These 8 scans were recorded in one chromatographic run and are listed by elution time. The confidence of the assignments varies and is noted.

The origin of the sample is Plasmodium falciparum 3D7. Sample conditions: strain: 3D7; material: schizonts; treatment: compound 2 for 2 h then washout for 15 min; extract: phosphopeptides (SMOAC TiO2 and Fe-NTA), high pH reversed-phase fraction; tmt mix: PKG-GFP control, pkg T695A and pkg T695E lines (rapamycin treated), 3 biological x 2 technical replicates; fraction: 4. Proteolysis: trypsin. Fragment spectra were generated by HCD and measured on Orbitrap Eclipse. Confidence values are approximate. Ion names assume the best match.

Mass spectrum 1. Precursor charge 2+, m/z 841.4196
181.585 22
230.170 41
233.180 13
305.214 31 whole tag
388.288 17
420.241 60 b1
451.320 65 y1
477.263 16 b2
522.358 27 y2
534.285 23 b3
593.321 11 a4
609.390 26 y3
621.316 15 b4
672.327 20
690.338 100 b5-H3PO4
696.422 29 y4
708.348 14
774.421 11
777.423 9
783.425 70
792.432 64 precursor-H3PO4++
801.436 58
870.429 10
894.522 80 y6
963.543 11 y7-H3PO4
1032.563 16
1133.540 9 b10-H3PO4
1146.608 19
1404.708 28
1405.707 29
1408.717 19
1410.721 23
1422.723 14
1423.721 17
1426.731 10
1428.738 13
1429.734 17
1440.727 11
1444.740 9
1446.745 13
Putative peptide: (+304.21)-DGGSS(+79.97)PTSSAK(+304.21)
How sure: fairly high
Could also be: none in contention
Bond coverage: 9 of 10

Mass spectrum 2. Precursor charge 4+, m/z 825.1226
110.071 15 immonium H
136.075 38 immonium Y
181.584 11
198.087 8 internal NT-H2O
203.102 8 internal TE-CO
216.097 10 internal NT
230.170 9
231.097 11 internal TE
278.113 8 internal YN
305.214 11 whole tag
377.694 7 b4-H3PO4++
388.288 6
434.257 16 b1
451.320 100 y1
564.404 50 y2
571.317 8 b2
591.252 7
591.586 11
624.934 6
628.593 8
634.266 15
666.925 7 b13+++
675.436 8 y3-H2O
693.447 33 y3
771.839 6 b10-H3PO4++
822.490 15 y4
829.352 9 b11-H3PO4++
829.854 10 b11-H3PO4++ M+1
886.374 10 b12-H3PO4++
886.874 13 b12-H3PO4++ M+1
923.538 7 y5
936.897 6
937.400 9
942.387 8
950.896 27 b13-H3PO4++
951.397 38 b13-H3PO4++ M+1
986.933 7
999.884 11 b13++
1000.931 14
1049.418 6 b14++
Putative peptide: (+304.21)-EHS(+79.97)NEC(+57.02)FTHNDNEVYNTEELK(+304.21)
How sure: fairly high
Could also be: (+304.21)-EHSNEC(+57.02)FT(+79.97)HNDNEVYNTEELK(+304.21) [very low]
Positional isomers that this scan does not fully resolve.
Bond coverage: 9 of 20

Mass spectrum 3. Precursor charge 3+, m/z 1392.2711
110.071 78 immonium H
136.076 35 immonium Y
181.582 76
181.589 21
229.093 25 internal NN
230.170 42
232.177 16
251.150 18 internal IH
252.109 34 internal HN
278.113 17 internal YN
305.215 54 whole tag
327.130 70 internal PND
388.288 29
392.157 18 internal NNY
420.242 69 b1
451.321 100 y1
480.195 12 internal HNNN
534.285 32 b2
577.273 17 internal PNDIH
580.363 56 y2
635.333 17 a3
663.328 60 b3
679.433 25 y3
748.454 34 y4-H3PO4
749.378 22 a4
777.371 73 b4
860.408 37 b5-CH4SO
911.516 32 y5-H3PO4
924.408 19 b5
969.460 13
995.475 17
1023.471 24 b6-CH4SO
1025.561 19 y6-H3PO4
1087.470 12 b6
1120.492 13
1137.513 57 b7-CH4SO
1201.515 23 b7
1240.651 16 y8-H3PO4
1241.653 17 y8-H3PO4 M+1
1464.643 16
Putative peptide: (+304.21)-DNENM(+15.99)YNPNDIHNNNYNNYYTNNYS(+79.97)VEK(+304.21)
How sure: high
Could also be: none in contention
Bond coverage: 10 of 27

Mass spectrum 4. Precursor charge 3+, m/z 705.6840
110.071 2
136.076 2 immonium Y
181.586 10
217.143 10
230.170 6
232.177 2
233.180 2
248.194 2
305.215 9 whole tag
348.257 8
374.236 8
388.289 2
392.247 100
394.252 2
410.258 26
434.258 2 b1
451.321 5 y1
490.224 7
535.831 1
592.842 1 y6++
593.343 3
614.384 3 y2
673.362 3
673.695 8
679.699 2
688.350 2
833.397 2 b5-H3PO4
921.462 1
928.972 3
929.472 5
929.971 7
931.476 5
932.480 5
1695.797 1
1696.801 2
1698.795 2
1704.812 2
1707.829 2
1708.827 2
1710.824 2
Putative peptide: (+304.21)-ETNS(+79.97)DDRWLYK(+304.21)
How sure: low
Could also be: (+304.21)-ET(+79.97)NSDDRWLYK(+304.21) [low]
Positional isomers that this scan does not fully resolve.

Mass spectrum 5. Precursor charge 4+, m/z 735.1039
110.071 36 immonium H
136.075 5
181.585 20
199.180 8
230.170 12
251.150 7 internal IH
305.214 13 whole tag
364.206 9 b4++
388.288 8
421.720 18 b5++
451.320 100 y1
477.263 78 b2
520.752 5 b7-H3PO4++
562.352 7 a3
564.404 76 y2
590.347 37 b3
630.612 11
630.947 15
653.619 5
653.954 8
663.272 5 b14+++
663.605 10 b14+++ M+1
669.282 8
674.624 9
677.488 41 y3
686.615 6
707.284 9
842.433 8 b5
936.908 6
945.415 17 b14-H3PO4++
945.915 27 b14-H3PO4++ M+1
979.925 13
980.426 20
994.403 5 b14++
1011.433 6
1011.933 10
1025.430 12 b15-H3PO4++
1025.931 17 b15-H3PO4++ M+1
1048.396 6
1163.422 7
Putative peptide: (+304.21)-GDIHDES(+79.97)FSRDDNDC(+57.02)ILLK(+304.21)
How sure: fairly high
Could also be: (+304.21)-GDIHDESFS(+79.97)RDDNDC(+57.02)ILLK(+304.21) [very low]
Positional isomers that this scan does not fully resolve.
Bond coverage: 8 of 18

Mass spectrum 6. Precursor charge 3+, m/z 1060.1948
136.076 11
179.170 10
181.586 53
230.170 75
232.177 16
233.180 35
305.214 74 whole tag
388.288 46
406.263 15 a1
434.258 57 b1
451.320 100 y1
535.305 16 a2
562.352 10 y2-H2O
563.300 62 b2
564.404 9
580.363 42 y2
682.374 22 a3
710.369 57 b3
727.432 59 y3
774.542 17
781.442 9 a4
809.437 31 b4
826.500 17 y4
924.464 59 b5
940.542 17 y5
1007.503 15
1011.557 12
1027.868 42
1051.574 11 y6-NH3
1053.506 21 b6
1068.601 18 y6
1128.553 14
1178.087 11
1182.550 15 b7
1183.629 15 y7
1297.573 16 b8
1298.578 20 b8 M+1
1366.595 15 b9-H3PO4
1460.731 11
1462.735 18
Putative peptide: (+304.21)-EEFVDEEDS(+79.97)VK(+304.21)DQNVFEK(+304.21)
How sure: high
Could also be: none in contention
Bond coverage: 15 of 17

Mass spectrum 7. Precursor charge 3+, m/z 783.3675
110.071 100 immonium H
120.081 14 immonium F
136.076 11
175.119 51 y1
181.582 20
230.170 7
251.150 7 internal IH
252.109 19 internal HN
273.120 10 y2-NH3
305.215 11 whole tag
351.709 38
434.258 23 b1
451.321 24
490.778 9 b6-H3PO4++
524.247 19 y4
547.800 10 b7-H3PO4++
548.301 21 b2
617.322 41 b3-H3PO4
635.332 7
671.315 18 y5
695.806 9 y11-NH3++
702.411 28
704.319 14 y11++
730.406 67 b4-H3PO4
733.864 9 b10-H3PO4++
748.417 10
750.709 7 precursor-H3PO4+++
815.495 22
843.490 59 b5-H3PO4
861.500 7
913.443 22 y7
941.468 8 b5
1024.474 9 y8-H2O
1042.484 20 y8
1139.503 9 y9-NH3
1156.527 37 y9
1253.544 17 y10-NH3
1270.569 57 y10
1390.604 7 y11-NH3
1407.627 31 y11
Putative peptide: (+304.21)-ENS(+79.97)LIHNNEELFSFDR
How sure: high
Could also be: none in contention
Bond coverage: 10 of 15

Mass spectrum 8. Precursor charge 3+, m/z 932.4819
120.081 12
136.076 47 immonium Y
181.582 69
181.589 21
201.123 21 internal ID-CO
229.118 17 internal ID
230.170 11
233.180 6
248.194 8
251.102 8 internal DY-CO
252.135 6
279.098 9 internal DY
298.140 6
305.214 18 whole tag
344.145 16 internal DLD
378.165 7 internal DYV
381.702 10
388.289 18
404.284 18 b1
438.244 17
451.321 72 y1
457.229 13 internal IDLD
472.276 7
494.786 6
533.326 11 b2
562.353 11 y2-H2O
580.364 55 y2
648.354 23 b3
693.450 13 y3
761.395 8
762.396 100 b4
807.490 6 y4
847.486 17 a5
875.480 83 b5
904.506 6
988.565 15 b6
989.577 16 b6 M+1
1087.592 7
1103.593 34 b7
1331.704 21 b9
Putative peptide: (+304.21)-VEDNIIDLDYVDLS(+79.97)NLEK(+304.21)
How sure: fairly high
Could also be: (+304.21)-VEDNIIDLDY(+79.97)VDLSNLEK(+304.21) [very low]
Positional isomers that this scan does not fully resolve.
Bond coverage: 12 of 17